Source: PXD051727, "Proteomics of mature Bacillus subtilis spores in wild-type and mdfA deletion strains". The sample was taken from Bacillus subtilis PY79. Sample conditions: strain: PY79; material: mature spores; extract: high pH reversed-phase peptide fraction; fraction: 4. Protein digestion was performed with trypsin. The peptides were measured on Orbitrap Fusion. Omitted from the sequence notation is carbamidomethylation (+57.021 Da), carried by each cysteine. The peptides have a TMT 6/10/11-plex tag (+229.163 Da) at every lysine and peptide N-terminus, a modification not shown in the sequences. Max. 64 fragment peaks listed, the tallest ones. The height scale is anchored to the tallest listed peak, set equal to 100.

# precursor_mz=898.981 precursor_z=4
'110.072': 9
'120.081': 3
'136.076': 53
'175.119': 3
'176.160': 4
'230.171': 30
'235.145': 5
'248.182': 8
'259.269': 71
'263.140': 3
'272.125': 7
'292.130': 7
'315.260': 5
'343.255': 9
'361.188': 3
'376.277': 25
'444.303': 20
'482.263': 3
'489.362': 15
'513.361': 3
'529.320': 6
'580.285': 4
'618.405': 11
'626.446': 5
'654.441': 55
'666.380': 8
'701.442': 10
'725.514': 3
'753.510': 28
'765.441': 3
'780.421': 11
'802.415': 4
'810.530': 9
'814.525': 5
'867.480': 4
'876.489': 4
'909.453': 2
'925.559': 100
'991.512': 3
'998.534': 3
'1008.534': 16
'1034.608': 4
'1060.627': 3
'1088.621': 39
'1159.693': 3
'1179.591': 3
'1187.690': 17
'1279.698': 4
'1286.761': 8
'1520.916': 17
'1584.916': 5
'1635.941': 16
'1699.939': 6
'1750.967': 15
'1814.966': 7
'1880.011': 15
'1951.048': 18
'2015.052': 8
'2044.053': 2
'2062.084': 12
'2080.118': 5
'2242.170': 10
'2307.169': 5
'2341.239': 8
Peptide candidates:
1. ITPLVGDYVVYQAEN[Deamidated]DKEGYLM[Oxidation]EIK picked at isotope +1 (prob. 60%)
2. ITPLVGDYVVYQ[Deamidated]AEN[Deamidated]DKEGYLM[Oxidation]EIK (prob. 25%)
Taxon: Bacillus subtilis
Assigned peaks for the first candidate:
* 136.076 = imm Y
* 230.171 = whole tag
* 235.145 = internal YV-CO
* 263.140 = internal YV
* 272.125 = internal VGD
* 292.130 = internal YQ
* 315.260 = a1
* 343.255 = b1
* 376.277 = y1
* 444.303 = b2
* 482.263 = internal PLVGD
* 489.362 = y2
* 513.361 = a3
* 618.405 = y3
* 626.446 = a4
* 654.441 = b4
* 701.442 = y4-CH4SO
* 725.514 = a5
* 753.510 = b5
* 765.441 = y4
* 802.415 = y16+++
* 810.530 = b6
* 814.525 = y5-CH4SO
* 925.559 = b7
* 1034.608 = y7-CH4SO
* 1060.627 = a8
* 1088.621 = b8
* 1159.693 = a9
* 1187.690 = b9
* 1286.761 = b10
* 1520.916 = y9-CH4SO
* 1584.916 = y9
* 1635.941 = y10-CH4SO
* 1699.939 = y10
* 1750.967 = y11-CH4SO
* 1814.966 = y11
* 1880.011 = y12-CH4SO
* 1951.048 = y13-CH4SO
* 2015.052 = y13
* 2242.170 = y15-CH4SO
* 2341.239 = y16-CH4SO